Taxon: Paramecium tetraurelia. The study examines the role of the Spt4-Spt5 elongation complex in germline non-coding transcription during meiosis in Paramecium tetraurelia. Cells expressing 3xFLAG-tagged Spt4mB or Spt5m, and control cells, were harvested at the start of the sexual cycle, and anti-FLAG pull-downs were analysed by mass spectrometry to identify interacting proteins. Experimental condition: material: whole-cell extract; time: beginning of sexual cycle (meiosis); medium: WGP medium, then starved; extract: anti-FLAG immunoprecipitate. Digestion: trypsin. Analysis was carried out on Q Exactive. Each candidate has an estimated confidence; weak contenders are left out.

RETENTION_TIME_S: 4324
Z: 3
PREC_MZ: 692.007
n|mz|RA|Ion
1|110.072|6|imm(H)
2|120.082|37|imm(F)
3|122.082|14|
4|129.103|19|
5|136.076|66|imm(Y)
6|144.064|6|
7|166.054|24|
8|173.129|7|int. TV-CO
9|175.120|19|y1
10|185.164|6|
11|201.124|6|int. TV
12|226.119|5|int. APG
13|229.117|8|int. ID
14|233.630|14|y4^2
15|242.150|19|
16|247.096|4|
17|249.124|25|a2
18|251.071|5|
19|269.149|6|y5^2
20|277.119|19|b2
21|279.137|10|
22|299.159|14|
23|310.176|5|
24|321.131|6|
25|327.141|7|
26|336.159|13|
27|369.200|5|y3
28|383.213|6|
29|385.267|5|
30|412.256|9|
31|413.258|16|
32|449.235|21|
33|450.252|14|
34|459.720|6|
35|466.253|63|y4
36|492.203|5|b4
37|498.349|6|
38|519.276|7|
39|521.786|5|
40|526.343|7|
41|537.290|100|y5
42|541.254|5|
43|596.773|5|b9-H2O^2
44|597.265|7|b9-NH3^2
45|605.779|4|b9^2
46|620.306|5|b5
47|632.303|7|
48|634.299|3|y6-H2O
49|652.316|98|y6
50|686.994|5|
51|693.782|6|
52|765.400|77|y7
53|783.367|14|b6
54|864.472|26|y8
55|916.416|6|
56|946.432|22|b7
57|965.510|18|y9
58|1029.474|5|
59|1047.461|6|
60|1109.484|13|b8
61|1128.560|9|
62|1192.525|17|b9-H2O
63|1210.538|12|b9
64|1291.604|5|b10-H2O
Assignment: FETNKYYYTVIDAPGHR
Est. probability: 99%
Modifications: none
Theoretical neutral mass: 2072.9956 Da
Order taken from the database: F1-E2, T3-N4, G15-H16